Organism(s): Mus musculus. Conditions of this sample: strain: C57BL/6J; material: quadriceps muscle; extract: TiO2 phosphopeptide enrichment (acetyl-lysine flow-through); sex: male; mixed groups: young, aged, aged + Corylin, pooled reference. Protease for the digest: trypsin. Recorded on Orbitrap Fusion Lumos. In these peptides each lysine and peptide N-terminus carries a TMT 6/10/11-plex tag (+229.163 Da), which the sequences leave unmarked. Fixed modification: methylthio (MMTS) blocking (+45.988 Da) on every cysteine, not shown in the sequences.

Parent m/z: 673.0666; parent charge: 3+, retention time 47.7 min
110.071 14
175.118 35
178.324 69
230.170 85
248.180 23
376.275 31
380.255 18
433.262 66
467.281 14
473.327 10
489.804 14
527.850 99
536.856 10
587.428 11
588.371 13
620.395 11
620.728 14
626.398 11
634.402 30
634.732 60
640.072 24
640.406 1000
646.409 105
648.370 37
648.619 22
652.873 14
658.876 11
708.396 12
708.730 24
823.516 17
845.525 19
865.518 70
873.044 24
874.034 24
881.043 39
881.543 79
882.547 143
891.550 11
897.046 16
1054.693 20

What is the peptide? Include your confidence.
KYDIIS[Phospho]KGAVR
Chance of being right: 99%

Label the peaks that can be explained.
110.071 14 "?"
175.118 35 "y1"
178.324 69 "?"
230.170 85 "whole tag"
248.180 23 "?"
376.275 31 "?"
380.255 18 "y5(2+)"
433.262 66 "b3(2+)"
467.281 14 "?"
473.327 10 "?"
489.804 14 "b4(2+)"
527.850 99 "y8-H3PO4(2+)"
536.856 10 "?"
587.428 11 "b1"
588.371 13 "?"
620.395 11 "?"
620.728 14 "?"
626.398 11 "?"
634.402 30 "?"
634.732 60 "?"
640.072 24 "?"
640.406 1000 "precursor-H3PO4(3+)"
646.409 105 "?"
648.370 37 "?"
648.619 22 "?"
652.873 14 "?"
658.876 11 "?"
708.396 12 "?"
708.730 24 "?"
823.516 17 "b9-H3PO4(2+)"
845.525 19 "?"
865.518 70 "b3"
873.044 24 "b10-H3PO4(2+)"
874.034 24 "?"
881.043 39 "?"
881.543 79 "?"
882.547 143 "?"
891.550 11 "?"
897.046 16 "?"
1054.693 20 "y8-H3PO4"

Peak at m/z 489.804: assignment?
The ion b4(2+) accounts for m/z 489.804: the first 4 residues (KYDI), charge 2+.